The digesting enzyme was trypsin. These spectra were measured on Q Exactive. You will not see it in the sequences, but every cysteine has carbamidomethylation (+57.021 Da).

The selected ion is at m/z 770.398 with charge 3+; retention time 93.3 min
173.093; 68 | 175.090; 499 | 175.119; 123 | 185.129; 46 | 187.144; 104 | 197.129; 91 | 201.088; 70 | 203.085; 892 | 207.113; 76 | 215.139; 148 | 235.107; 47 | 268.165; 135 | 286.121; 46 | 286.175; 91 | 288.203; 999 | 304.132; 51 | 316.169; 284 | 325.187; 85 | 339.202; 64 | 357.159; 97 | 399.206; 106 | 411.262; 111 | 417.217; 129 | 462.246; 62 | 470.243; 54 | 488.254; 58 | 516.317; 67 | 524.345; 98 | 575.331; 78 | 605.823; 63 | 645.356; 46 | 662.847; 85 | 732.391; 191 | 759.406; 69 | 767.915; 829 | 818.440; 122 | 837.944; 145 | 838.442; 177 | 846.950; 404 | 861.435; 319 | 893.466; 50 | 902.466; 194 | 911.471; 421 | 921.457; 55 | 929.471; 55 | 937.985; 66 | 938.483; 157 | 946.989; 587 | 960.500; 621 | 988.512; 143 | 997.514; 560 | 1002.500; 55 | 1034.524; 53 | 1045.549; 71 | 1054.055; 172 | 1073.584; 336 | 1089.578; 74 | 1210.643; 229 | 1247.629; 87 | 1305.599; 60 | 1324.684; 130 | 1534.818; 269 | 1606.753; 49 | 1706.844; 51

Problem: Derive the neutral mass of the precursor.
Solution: The expression (m/z − 1.00728) × 3 evaluates to 2308.172 Da.

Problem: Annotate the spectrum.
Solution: y1 at 175.119, y6 at 732.391, y7 at 861.435, y8 at 960.500, y9 at 1073.584, y10 at 1210.643, y10^2+ at 605.823, y11 at 1324.684, y11^2+ at 662.847, y13 at 1534.818, y13^2+ at 767.915, y14^2+ at 818.440, y15^2+ at 846.950, y16^2+ at 911.471, y17^2+ at 946.989, y18^2+ at 997.514, y19^2+ at 1054.055, y20^2+ at 1089.578, b2 at 203.085, b3 at 316.169, b4 at 417.217, b5 at 488.254, y13-NH3^2+ at 759.406, y15-H2O^2+ at 837.944, y15-NH3^2+ at 838.442, y16-H2O^2+ at 902.466, y17-H2O^2+ at 937.985, y17-NH3^2+ at 938.483, y18-H2O^2+ at 988.512, y19-NH3^2+ at 1045.549, b4-H2O at 399.206, b5-H2O at 470.243, a2 at 175.090, int(TA) at 173.093, int(AL) at 185.129, int(LT-CO) at 187.144, int(LT-H2O) at 197.129, int(AE) at 201.088, int(LT) at 215.139, int(ALT-H2O) at 268.165, int(ALT) at 286.175, int(PLN) at 325.187, int(PLNH) at 462.246, int(PLNHI) at 575.331

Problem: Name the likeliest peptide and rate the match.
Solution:
1. MALTAEGTPLNHIVETEIDVR, 99%

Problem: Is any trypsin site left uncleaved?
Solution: Missed cleavages: none.

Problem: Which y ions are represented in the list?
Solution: y1, y6, y7, y8, y9, y10, y11, y13, y14, y15, y16, y17, y18, y19 and y20.

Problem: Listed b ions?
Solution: b2, b3, b4 and b5.